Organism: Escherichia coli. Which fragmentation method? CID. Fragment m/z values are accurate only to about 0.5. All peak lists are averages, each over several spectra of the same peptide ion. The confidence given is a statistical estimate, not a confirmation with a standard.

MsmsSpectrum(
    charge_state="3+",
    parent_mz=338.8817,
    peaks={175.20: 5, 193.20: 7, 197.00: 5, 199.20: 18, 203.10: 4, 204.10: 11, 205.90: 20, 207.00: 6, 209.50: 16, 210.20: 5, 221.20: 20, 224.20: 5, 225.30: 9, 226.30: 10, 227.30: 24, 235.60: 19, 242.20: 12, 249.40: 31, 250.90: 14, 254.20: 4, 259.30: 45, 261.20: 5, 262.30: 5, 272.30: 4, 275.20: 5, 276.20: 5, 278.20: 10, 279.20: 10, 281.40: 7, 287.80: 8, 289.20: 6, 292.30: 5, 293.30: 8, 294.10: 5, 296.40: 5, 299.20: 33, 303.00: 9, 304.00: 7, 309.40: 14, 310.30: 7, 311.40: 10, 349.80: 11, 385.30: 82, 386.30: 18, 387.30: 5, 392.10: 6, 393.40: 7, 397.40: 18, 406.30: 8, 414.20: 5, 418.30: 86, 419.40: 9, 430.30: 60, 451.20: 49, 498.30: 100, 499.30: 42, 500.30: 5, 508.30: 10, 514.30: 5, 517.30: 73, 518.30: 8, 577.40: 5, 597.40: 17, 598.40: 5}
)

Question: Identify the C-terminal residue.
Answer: Lysine (K).

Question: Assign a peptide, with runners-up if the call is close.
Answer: RDLIVTIGK 98%

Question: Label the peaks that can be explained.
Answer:
* 204.10 = y2
* 259.30 = y5^2
* 299.20 = b5^2 or y3-H2O
* 349.80 = b6^2
* 385.30 = b3
* 386.30 = b3 M+1
* 397.40 = b7-H2O^2
* 406.30 = b7^2
* 418.30 = y4
* 419.40 = y4 M+1
* 498.30 = b4
* 499.30 = b4 M+1
* 517.30 = y5
* 518.30 = y5 M+1
* 597.40 = b5
* 598.40 = b5 M+1

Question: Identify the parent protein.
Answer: Alpha-2-macroglobulin (yfhM, P76578), residues 133 to 141.

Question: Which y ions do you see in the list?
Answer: y2, y4 and y5.

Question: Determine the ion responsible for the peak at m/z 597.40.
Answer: The m/z 597.40 peak is b5, meaning the first 5 residues (RDLIV), charge 1+.